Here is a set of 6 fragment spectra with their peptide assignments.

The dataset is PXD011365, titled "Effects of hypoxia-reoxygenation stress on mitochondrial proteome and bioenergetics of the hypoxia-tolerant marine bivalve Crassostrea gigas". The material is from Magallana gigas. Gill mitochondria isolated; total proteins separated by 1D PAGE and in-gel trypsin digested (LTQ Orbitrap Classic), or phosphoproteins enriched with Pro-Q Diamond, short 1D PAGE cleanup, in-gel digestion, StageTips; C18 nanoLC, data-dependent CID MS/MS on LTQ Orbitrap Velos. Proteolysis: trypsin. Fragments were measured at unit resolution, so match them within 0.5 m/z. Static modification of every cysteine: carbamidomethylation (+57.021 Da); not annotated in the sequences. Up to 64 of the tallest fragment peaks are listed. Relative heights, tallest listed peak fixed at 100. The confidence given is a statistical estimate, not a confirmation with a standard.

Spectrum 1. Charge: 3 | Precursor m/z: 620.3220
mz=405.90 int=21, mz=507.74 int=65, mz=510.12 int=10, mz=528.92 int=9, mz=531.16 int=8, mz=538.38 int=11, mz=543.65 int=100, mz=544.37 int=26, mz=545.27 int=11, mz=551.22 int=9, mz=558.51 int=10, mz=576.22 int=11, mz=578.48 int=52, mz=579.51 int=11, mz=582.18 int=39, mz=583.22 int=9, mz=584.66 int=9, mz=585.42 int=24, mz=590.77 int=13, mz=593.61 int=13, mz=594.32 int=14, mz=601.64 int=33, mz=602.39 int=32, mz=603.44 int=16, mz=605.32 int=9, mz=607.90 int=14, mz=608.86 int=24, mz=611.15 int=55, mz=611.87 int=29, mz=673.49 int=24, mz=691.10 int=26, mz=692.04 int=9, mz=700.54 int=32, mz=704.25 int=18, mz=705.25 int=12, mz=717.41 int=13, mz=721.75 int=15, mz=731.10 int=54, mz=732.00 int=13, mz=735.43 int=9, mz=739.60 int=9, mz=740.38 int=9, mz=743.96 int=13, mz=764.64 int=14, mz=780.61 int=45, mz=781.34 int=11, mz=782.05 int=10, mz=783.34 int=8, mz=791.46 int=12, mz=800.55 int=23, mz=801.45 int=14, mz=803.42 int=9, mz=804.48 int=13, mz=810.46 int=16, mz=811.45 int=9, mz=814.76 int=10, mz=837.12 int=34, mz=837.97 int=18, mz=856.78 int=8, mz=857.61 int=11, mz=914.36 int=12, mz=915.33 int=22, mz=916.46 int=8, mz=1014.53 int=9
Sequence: DDTKEDVFVHQTAIIK, 99%
Order not fixed by the main ion series: E5-D6, F8-V9, Q11-A13, I15-K16
Peak identities: y6 = 673.49 | y7 = 810.46 | y9++ = 528.92 | y10++ = 578.48 | y12++ = 700.54 | y13++ = 764.64 | y14+++ = 543.65 | y15+++ = 582.18 | b6 = 704.25 | b7 = 803.42 | b13++ = 743.96 | b14++ = 800.55 | y7 13C = 811.45

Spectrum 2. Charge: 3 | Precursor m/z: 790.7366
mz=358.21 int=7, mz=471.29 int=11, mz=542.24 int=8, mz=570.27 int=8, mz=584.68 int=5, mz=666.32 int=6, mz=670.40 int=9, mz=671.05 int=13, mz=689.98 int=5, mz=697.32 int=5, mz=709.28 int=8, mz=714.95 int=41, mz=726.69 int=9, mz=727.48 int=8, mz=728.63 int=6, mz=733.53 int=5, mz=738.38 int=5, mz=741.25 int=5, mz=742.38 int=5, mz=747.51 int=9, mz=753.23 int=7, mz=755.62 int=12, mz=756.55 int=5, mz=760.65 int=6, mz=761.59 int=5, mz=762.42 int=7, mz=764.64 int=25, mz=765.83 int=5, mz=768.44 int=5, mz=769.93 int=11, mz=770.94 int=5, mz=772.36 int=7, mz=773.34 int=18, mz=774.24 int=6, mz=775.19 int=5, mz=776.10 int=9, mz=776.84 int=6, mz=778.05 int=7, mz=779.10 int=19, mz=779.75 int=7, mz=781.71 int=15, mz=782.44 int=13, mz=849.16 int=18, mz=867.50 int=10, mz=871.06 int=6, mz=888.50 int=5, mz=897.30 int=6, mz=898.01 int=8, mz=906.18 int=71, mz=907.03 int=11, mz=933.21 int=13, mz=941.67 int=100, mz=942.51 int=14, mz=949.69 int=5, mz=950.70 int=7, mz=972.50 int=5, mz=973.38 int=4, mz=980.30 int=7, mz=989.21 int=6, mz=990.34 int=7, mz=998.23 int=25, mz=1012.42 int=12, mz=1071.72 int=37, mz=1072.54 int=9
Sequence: EVFLANEDLGNNLHSVETLQK, 90%
Order not fixed by the main ion series: E1-V2, L4-A5, E7-L9, G10-K21
Peak identities: y12++ = 670.40 | y15++ = 849.16 | y16++ = 906.18 | y18++ = 998.23 | y19++ = 1071.72 | y19+++ = 714.95 | b3-H2O = 358.21

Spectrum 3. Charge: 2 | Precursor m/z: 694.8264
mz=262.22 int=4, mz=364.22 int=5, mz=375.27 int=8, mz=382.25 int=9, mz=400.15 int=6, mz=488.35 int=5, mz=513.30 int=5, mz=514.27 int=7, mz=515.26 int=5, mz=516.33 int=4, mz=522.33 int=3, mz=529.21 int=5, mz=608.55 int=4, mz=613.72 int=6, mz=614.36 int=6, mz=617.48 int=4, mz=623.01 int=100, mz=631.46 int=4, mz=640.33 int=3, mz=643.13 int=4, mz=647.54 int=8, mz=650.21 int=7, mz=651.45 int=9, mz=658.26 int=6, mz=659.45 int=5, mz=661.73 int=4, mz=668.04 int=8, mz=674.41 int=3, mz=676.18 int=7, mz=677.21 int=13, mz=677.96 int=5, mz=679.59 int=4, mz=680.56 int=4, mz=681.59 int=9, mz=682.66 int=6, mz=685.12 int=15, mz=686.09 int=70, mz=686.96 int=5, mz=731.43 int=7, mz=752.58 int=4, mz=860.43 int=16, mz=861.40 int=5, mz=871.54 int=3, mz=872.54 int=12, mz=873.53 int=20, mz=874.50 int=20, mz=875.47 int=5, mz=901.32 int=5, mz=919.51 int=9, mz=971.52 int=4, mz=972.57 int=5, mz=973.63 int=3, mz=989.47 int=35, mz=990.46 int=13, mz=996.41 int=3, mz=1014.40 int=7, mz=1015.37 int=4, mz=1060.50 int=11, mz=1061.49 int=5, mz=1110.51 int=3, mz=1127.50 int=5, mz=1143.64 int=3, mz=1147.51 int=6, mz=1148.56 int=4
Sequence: SGPSAEENEILDK, 90%
Order not fixed by the main ion series: D12-K13
Peak identities: y2 = 262.22 | y3 = 375.27 | y4 = 488.35 | y5 = 617.48 | y6 = 731.43 | y7 = 860.43 | y8 = 989.47 | y9 = 1060.50 | y10 = 1147.51 | y11++ = 623.01 | y12++ = 651.45 | b5 = 400.15 | b6 = 529.21 | b7 = 658.26 | b9 = 901.32 | b10 = 1014.40 | b11 = 1127.50 | y8-H2O = 971.52 | b5-H2O = 382.25 | b7-H2O = 640.33 | b10-H2O = 996.41 | b11-NH3 = 1110.51 | precursor-H2O++ = 686.09 | y7 13C = 861.40 | y8 13C = 990.46 | b10 13C = 1015.37 | y9 13C = 1061.49 | y10 13C = 1148.56

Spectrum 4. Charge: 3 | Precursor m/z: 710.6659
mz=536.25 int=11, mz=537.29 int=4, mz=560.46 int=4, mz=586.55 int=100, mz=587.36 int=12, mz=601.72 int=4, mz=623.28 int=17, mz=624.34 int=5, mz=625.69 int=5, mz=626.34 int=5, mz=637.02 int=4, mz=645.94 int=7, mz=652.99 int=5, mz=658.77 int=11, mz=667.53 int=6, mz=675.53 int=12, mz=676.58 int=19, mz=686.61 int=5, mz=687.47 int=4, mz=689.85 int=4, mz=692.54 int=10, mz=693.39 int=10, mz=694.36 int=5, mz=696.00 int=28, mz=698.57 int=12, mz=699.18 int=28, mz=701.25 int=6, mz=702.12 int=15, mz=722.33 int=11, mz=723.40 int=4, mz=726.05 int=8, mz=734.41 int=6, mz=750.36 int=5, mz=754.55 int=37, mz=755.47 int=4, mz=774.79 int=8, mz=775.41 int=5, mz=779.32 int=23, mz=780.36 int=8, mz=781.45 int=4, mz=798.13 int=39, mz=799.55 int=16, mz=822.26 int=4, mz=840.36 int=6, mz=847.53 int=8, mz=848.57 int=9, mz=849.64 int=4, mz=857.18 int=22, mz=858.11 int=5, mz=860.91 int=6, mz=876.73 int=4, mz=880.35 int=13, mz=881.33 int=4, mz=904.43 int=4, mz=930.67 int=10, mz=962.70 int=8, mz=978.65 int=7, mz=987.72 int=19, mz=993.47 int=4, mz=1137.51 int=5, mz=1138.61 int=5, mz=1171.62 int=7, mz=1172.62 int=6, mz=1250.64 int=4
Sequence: STGGNFFEPTVLTGVSDDMR, 90%
Order not fixed by the main ion series: S1-E8, P9-V11, D17-R20
Peak identities: y4 = 536.25 | y5 = 623.28 | y6 = 722.33 | y7 = 779.32 | y8 = 880.35 | y9 = 993.47 | y12++ = 645.94 | b8 = 840.36 | b11 = 1137.51 | b12 = 1250.64 | b13++ = 676.58 | b15++ = 754.55 | b16++ = 798.13 | y15-H2O++ = 848.57 | y18-H2O++ = 962.70 | b14-H2O++ = 696.00 | y4 13C = 537.29 | y5 13C = 624.34 | y6 13C = 723.40 | y7 13C = 780.36 | y8 13C = 881.33

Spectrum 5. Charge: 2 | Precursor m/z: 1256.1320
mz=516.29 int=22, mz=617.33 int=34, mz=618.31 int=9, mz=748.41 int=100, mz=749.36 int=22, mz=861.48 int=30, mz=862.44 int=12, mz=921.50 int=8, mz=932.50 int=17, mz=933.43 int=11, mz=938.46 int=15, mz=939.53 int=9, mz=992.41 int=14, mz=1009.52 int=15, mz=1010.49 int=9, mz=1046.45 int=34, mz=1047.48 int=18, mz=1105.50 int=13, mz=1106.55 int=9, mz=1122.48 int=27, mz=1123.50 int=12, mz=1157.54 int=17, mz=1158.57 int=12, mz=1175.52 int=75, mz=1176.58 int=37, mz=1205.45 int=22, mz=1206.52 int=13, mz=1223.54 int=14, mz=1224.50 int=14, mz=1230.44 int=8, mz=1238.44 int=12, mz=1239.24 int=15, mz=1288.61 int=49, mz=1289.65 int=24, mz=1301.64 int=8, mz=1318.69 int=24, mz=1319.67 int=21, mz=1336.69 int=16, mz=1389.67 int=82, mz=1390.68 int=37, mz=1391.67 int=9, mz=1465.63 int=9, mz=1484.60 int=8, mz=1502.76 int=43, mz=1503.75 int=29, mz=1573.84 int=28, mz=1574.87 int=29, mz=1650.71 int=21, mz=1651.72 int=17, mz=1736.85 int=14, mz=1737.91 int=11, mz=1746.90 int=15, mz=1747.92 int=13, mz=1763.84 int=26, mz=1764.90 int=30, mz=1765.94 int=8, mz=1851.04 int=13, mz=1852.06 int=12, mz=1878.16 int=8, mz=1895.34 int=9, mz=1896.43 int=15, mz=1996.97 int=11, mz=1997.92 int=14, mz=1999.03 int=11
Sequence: DIDGLFNYALTLENAIMTNVQR, 99%
Order not fixed by the main ion series: D1-F6, N19-R22
Peak identities: y4 = 516.29 | y5 = 617.33 | y6 = 748.41 | y7 = 861.48 | y8 = 932.50 | y9 = 1046.45 | y10 = 1175.52 | y11 = 1288.61 | y12 = 1389.67 | y13 = 1502.76 | y14 = 1573.84 | y15 = 1736.85 | y16 = 1851.04 | b8 = 938.46 | b9 = 1009.52 | b10 = 1122.48 | b11 = 1223.54 | b12 = 1336.69 | b13 = 1465.63 | b15 = 1650.71 | b16 = 1763.84 | y10-H2O = 1157.54 | b8-NH3 = 921.50 | b9-NH3 = 992.41 | b10-NH3 = 1105.50 | b11-H2O = 1205.45 | b12-H2O = 1318.69 | b16-NH3 = 1746.90 | y5 13C = 618.31 | y6 13C = 749.36 | y7 13C = 862.44 | y8 13C = 933.43 | b8 13C = 939.53 | b9 13C = 1010.49 | y9 13C = 1047.48 | b10-NH3 13C = 1106.55 | b10 13C = 1123.50 | y10 13C = 1176.58 | y11 13C = 1289.65 | b12-H2O 13C = 1319.67 | y12 13C = 1390.68 | y13 13C = 1503.75 | y14 13C = 1574.87 | b15 13C = 1651.72 | y15 13C = 1737.91 | b16-NH3 13C = 1747.92 | b16 13C = 1764.90 | y16 13C = 1852.06

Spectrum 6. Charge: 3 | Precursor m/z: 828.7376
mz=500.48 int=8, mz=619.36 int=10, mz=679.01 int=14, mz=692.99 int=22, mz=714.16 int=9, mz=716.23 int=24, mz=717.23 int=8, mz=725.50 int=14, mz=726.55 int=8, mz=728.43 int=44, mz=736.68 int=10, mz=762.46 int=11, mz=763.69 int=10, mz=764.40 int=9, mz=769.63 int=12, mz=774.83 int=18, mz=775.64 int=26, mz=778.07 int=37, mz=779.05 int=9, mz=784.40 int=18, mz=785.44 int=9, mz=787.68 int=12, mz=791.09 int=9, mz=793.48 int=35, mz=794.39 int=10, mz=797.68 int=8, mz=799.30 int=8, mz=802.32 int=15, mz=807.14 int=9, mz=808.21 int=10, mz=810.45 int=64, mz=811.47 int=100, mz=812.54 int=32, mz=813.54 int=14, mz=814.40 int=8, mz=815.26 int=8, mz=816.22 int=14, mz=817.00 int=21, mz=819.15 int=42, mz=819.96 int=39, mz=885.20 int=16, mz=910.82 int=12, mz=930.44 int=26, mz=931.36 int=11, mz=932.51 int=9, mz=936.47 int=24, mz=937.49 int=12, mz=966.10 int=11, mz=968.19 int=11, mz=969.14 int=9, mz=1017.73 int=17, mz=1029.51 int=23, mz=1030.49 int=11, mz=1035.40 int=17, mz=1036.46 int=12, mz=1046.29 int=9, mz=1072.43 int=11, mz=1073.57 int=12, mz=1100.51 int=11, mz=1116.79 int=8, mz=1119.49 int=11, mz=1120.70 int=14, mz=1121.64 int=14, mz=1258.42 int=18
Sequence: LSYSVDRDVPDHAVVDSEEPVR, 99%
Order not fixed by the main ion series: L1-S4, D6-D8, P10-H12, V15-D16, S17-E18, E19-R22
Peak identities: y4 = 500.48 | y8 = 930.44 | y9 = 1029.51 | y10 = 1100.51 | y13++ = 725.50 | y14++ = 774.83 | y17++ = 968.19 | y18++ = 1017.73 | b8 = 936.47 | b9 = 1035.40 | b12++ = 692.99 | b13++ = 728.43 | b14++ = 778.07 | b16++ = 885.20 | y11++ or b17+++ = 619.36 | y8 13C = 931.36 | b8 13C = 937.49 | y9 13C = 1030.49 | b9 13C = 1036.46